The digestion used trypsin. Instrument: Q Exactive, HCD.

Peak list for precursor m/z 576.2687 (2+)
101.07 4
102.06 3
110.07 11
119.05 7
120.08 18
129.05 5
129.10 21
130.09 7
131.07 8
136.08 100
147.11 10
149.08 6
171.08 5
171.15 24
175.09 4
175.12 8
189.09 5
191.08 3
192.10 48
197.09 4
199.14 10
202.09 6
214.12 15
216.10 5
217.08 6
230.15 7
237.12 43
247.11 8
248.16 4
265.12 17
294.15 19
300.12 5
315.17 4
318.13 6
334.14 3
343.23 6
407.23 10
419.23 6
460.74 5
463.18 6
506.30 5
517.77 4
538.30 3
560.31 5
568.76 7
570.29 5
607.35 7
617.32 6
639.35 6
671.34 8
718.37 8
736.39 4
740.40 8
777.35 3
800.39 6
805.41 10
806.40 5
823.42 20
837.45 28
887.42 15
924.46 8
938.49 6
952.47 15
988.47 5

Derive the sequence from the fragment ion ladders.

Precursor m/z 576.2687 at 2+ works out to 1150.523 Da neutral mass.

Beginning at water plus a proton (19.018), read the y ions from the C-terminus:
y1 147.11: +128.09 = K
y2 294.15: +147.04 = M(+15.99)
y3 407.23: +113.08 = L/I
y4 570.29: +163.06 = Y
y5 671.34: +101.05 = T
y6 800.39: +129.05 = E
y7 887.42: +87.03 = S
y8 988.47: +101.05 = T
Step from the last y ion to MH+: 163.06 = Y

The peptide YTSETYLM[Oxidation]K is the match, with a theoretical mass of 1150.522 Da. The steps do not tell L from I, so the letters chosen there are not shown by the ladders.

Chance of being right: 0.99
Peak identities: Y immonium at 136.08, a2+ at 237.12, y1-H2O+ at 129.10, y7-CH4SO+ at 823.42, y2+ at 294.15, b2+ at 265.12, y7+ at 887.42, y3+ at 407.23, y1+ at 147.11, y8-CH4SO+ at 924.46, b2-H2O+ at 247.11, y5+ at 671.34, y2-CH4SO+ at 230.15, y1-NH3+ at 130.09, y5-CH4SO+ at 607.35, b4-H2O+ at 463.18, int TSE at 318.13, y6+ at 800.39, y3-CH4SO+ at 343.23, y8+ at 988.47, int TSE-H2O at 300.12, y4-CH4SO+ at 506.30, y4+ at 570.29, y6-CH4SO+ at 736.39, E immonium at 102.06, b3-H2O+ at 334.14